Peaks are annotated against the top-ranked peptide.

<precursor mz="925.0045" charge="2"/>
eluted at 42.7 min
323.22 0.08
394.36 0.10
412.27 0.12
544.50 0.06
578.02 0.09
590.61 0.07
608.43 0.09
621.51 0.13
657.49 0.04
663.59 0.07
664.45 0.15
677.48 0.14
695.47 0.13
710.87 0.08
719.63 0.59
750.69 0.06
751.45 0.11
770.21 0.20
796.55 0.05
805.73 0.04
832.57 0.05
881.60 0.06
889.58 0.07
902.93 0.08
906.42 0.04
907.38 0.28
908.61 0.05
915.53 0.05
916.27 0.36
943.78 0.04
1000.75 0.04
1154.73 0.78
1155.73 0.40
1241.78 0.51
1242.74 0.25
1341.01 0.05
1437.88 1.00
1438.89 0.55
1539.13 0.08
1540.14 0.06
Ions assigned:
544.50,y(4)
657.49,y(5)
943.78,y(8)
1000.75,y(9)
1154.73,y(11)
578.02,y(11)++
1241.78,y(12)
621.51,y(12)++
1341.01,y(13)
1437.88,y(14)
719.63,y(14)++
770.21,y(15)++
805.73,y(16)++
412.27,b(5)
608.43,b(7)
695.47,b(8)
906.42,b(11)
796.55,y(16)-H2O++
394.36,b(5)-H2O
590.61,b(7)-H2O
677.48,b(8)-H2O
916.27,prec-H2O++
1155.73,y(11) iso1
1242.74,y(12) iso1
1438.89,y(14) iso1
Plausible peptides:
- APAATPVSPGGGTQLQQLR: high
Elemental formula: C79H133N25O26
Calculated monoisotopic mass: 1847.9854 Da
Error: +4.9 ppm
Cleavages seen: 10 of 18
Source protein: Sel1 repeat family protein (BAE27_10390, A0A1E7YL82)
Location: 26-44
Measured neutral mass: 1847.994 Da
Residues whose order the peaks leave open: A1-A3, P9-G10, G12-Q14, Q16-R19

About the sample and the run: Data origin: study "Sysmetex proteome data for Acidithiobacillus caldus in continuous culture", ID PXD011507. Biological source: Acidithiobacillus caldus. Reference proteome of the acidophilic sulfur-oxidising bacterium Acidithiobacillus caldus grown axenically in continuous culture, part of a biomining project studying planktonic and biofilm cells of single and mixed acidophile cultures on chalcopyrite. Recorded for this sample: strain: DSM 8584; genome: GCF_000175575.2; setting: axenic continuous culture, 38 °C; medium: Mackintosh basal salt medium with 5 mM potassium tetrathionate, pH 2.0. Digestion: trypsin. How were the spectra acquired? On LTQ Orbitrap Elite, using CID. Fragment masses are of low resolution, good to about 0.5 m/z.